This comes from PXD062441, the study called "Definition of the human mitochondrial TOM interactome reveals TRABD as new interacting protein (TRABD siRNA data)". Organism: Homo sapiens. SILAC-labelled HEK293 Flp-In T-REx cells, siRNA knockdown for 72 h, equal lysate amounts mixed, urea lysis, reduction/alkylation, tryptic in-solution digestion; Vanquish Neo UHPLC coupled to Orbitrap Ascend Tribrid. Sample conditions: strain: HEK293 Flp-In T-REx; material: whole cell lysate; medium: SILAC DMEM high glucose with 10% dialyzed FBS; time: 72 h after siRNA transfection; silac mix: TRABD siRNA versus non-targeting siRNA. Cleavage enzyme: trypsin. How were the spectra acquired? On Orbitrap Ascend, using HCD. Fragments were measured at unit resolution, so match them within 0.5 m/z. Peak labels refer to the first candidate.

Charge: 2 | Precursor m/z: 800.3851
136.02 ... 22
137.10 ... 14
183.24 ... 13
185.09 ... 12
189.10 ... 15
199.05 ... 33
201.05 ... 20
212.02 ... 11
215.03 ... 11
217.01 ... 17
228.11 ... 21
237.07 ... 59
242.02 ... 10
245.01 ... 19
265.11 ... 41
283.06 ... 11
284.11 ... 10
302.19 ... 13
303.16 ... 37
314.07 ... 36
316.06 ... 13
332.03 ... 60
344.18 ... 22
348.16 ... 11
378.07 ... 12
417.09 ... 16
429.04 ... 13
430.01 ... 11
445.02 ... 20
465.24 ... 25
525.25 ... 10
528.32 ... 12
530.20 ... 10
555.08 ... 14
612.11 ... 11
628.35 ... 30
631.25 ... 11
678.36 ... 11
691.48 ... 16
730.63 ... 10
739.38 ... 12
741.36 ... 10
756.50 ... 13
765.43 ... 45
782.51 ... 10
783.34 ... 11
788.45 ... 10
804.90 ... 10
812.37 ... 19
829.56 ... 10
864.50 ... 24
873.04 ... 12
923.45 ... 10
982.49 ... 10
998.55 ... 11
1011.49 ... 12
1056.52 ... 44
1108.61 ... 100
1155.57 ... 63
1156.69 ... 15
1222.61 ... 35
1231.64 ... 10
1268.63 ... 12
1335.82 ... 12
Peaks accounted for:
- 302.19: y2+ +FK(+8.01)
- 465.24: y3+ +Y
- 628.35: y4+ +Y
- 741.36: y5+ +I
- 812.37: y6+ +A
- 1056.52: y8+ +DE
- 1155.57: y9+ +V
- 1268.63: y10+ +I
- 217.01: b2+ +DT
- 332.03: b3+ +D
- 445.02: b4+ +I
- 923.45: y7-H2O+
- 199.05: b2-H2O+
- 314.07: b3-H2O+
- 189.10: a2+
- 417.09: a4+
- 631.25: a6+
- 136.02: immonium Y
- 1156.69: y9+ isotope
Candidate: DTDIVDEAIYYFK(+8.01)
Estimated probability: 99%
Precursor error: -2.4 ppm
Bonds covered: 9 of 12
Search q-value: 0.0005
Protein: Actin-related protein 2/3 complex subunit 3 (ARPC3, O15145)
Organism: Homo sapiens
Order taken from the database: D1-T2, D6-E7, F12-K13